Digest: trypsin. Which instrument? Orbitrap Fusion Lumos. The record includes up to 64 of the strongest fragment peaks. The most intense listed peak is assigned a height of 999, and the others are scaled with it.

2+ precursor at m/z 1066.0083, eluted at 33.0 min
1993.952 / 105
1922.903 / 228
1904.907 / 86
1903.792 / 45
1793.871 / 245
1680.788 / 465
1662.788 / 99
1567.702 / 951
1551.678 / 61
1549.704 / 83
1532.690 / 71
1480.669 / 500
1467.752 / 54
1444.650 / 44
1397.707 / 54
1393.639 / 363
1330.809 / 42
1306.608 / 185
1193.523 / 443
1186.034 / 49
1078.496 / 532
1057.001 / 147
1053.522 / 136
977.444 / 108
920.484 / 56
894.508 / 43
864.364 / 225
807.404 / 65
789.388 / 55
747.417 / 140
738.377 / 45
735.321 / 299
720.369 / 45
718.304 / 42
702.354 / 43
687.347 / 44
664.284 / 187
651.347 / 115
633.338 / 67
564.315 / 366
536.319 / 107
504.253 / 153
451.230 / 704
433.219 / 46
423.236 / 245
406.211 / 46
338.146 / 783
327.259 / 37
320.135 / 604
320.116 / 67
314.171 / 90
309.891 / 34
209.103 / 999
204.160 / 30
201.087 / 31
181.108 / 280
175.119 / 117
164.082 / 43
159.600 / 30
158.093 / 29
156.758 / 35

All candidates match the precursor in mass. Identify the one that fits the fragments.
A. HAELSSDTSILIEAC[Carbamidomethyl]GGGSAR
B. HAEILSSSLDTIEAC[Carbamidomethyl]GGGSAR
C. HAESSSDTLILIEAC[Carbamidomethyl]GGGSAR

B

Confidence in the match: 0.99
Annotated peaks:
- b2, 209.103
- y16, 1567.702
- b3, 338.146
- b4, 451.230
- b3-H2O, 320.135
- y11, 1078.496
- y15, 1480.669
- y17, 1680.788
- y12, 1193.523
- b5, 564.315
- y14, 1393.639
- y8, 735.321
- a2, 181.108
- y18, 1793.871
- a4, 423.236
- y19, 1922.903
- y9, 864.364
- y7, 664.284
- y13, 1306.608
- y6, 504.253
- precursor-H2O^2, 1057.001
- b10, 1053.522
- y1, 175.119
- b6, 651.347
- y10, 977.444
- a5, 536.319
- y20, 1993.952
- y17-H2O, 1662.788
- int(AEI), 314.171
- y19-H2O, 1904.907
- y16-H2O, 1549.704
- b6-H2O, 633.338
- b8-H2O, 807.404
- b9-H2O, 920.484
- b4-H2O, 433.219
- b7, 738.377
- b7-H2O, 720.369
- int(AE), 201.087
- y1-NH3, 158.093